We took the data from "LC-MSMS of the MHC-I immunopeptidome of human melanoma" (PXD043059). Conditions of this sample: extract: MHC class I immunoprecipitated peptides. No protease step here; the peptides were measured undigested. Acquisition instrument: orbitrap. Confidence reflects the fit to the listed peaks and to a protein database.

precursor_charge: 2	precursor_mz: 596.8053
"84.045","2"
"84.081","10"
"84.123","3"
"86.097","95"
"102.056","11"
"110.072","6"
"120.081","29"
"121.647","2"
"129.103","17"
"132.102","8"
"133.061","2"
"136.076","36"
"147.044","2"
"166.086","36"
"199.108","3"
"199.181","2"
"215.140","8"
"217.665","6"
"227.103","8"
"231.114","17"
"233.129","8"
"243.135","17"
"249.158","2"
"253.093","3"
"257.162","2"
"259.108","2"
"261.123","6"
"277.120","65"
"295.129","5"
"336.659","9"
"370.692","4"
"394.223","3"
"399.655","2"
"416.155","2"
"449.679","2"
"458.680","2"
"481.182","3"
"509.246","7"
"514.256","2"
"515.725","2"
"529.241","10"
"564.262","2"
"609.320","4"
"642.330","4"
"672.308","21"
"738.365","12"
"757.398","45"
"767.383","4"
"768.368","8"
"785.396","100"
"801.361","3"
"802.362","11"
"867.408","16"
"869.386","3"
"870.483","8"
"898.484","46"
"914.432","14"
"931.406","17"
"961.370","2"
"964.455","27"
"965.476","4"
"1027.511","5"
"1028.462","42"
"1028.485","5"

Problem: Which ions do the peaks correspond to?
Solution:
  785.396 b(6)
  86.097 imm. L/I
  277.120 y(2)-18
  898.484 b(7)
  757.398 a(6)
  136.076 imm. Y
  166.086 y(1)
  120.081 imm. F
  672.308 b(5)
  243.135 internal-IE
  102.056 imm. E
  529.241 internal-HDYI
  84.081 imm. K-17
  336.659 b(5)(2+)
  768.368 b(6)-17
  870.483 a(7)
  215.140 internal-IE-28
  509.246 b(4)
  110.072 imm. H
  295.129 y(2)
  1027.511 b(8)
  767.383 b(6)-18
  253.093 internal-HD
  394.223 b(3)
  84.045 imm. E-18
  514.256 b(8)(2+)
  257.162 b(2)
  416.155 internal-HDY

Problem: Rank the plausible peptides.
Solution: KQHDYIIEF
Conf.: firm

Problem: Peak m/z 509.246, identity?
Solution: The ion at m/z 509.246 is b(4), corresponding to the first 4 residues (KQHD), charge 1+.

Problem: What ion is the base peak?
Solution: m/z 785.396 is due to b(6), that is, the first 6 residues (KQHDYI), charge 1+.

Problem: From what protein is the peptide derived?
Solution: CD109 antigen (CD109, Q6YHK3), residues 345 to 353.

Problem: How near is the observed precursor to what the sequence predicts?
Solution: The error is +3.0 ppm, given a calculated m/z of 596.8035.